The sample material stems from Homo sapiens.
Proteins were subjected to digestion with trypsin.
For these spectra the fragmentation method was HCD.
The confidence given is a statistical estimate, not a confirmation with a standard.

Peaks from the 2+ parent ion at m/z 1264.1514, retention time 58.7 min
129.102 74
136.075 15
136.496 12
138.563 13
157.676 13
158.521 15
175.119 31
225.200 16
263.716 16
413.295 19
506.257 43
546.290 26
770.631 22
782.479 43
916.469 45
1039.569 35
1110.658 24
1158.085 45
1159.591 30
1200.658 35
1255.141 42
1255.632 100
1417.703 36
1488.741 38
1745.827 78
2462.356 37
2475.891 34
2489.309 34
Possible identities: {"VLKEQALQEAMEQLEQLELER": "90%"}
Modifications: none | Formula: C108H183N29O38S | Theoretical neutral mass: 2526.3000 Da | Mass error: -4.6 ppm | Backbone bonds with an ion: 7 of 20 | Protein: Switch-associated protein 70 (SWAP70, Q9UH65) | Organism: Homo sapiens | Measured neutral mass: 2526.288 Da
Ion assignments: y1 = 175.119, y4 = 546.290, b7 = 782.479, y7 = 916.469, y19^2 = 1158.085, y11 = 1417.703, y12 = 1488.741